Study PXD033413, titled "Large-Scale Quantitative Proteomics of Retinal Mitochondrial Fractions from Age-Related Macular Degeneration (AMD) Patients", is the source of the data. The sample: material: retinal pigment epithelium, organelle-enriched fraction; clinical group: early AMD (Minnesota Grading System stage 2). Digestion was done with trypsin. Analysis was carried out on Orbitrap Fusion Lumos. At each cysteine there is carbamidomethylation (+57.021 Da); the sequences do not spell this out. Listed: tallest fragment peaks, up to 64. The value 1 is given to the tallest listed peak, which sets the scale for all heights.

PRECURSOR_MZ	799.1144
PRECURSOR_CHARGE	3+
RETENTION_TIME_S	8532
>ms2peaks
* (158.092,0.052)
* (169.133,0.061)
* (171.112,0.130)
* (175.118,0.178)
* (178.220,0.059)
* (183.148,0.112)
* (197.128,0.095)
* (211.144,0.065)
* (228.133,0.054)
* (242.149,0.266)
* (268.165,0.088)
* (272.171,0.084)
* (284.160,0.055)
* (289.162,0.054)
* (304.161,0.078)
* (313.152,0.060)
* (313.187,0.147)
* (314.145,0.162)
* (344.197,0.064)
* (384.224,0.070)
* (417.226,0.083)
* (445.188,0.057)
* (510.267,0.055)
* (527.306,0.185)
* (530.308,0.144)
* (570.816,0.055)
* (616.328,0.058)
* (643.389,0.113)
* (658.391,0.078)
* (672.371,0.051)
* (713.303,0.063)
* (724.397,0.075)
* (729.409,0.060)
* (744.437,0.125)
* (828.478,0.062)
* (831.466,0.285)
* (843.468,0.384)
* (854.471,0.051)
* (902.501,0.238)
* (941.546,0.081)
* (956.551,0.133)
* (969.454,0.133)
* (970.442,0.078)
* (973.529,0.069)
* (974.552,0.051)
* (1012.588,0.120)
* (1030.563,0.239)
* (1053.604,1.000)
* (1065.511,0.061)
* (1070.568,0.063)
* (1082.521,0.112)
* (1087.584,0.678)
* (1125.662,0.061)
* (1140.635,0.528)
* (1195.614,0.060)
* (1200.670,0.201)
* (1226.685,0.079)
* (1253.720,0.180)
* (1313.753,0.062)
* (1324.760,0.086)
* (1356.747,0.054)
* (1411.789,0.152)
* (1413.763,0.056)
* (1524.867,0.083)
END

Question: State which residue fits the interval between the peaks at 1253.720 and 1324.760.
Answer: gap=71.040; residue=alanine (A); residue mass=71.037

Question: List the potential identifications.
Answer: GLAAAGSPVFLSALSPLGQQLLER
Chance of being right: 0.99

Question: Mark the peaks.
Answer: 1053.60: y_9 | 1140.64: y_10 | 843.47: y_7 | 242.15: b_3 | 527.31: y_9 2+ | 1253.72: y_11 | 175.12: y_1 | 314.15: internal GQQ | 1411.79: y_13 | 313.19: b_4 | 956.55: y_8 | 171.11: b_2 | 183.15: internal PL-CO | 197.13: internal PV | 268.17: internal PLG | 1324.76: y_12 | 1524.87: y_14 | 658.39: y_5 | 304.16: y_2 | 724.40: b_9 | 384.22: b_5 | 211.14: internal PL | 344.20: internal PVF | 169.13: internal PV-CO | 313.15: internal AGSP | 510.27: b_7-H2O | 570.82: y_10 2+ | 284.16: internal SPV | 158.09: y_1-NH3

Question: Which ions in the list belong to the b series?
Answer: b2, b3, b4, b5 and b9.